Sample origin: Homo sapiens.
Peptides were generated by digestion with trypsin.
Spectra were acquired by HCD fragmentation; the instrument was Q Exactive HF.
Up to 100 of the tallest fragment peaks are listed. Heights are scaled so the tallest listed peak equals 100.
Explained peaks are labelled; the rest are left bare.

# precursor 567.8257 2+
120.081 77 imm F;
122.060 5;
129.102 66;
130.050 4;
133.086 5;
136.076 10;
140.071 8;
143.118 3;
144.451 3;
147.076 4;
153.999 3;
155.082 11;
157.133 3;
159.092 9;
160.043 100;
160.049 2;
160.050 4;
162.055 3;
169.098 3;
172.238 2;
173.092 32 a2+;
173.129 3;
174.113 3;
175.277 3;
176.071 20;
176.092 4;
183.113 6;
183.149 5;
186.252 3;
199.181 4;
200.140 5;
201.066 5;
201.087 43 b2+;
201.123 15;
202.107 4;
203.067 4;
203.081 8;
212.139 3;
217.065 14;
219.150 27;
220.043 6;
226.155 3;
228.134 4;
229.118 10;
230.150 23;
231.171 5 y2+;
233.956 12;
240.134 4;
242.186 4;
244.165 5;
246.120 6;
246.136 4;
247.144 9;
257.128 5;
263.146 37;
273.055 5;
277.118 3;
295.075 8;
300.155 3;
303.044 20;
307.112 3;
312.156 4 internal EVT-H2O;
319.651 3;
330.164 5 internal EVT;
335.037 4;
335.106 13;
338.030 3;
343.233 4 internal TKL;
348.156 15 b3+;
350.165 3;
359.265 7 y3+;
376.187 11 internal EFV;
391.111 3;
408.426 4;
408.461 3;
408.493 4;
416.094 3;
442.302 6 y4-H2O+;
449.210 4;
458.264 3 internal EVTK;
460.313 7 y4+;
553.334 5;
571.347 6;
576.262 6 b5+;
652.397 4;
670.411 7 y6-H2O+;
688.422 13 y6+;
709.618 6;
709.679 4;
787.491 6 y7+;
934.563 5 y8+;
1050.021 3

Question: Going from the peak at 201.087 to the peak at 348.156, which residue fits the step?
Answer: Gap: 147.069 | Match: phenylalanine (F) | Residue mass: 147.068

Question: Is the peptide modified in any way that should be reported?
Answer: No, none to report.

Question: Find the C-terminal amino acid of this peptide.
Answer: Valine (V)

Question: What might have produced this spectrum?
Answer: AEFVEVTKLV
Estimated confidence: 99%

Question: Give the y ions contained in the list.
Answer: y2, y3, y4, y6, y7 and y8.

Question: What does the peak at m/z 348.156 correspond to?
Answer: mz=348.156; ion=b3+; description=the first 3 residues (AEF), charge 1+

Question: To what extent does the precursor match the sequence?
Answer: Using the theoretical m/z of 567.8239, one obtains an error of +3.2 ppm.

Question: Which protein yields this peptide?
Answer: Albumin (ALB, P02769, Bos taurus), residues 249 to 258.